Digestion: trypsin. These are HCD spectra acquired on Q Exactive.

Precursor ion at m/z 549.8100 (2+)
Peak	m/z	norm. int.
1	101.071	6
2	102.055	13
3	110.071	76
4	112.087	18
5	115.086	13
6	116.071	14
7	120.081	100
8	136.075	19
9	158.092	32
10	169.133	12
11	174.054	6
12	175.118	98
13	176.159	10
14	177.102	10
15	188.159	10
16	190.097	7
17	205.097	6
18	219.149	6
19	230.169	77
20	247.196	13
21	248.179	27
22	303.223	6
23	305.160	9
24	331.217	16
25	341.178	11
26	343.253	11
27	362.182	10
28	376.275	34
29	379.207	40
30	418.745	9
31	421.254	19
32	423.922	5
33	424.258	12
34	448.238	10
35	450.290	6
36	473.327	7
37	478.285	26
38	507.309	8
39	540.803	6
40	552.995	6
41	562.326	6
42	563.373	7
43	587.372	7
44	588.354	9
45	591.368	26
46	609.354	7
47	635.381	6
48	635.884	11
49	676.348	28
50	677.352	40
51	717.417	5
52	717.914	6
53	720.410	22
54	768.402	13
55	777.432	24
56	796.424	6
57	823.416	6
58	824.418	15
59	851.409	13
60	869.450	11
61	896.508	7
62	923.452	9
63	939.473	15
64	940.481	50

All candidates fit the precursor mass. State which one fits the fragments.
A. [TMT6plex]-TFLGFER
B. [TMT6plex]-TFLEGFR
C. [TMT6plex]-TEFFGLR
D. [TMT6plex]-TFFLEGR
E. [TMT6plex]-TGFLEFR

The answer is [TMT6plex]-TFLEGFR, option B. How many b and y ions does each candidate match? 5 for A, 8 for B, 3 for C, 4 for D and 4 for E.

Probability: 99%
Fragment annotation: 102.055 imm(E); 112.087 imm(R-NH3); 120.081 imm(F); 158.092 y1-NH3+; 175.118 y1+; 230.169 whole tag; 303.223 a1+; 305.160 y2-NH3+; 331.217 b1+; 362.182 y3-NH3+; 379.207 y3+; 450.290 a2+; 478.285 b2+; 540.803 precursor-H2O++; 563.373 a3+; 591.368 b3+; 720.410 b4+; 768.402 y6+; 777.432 b5+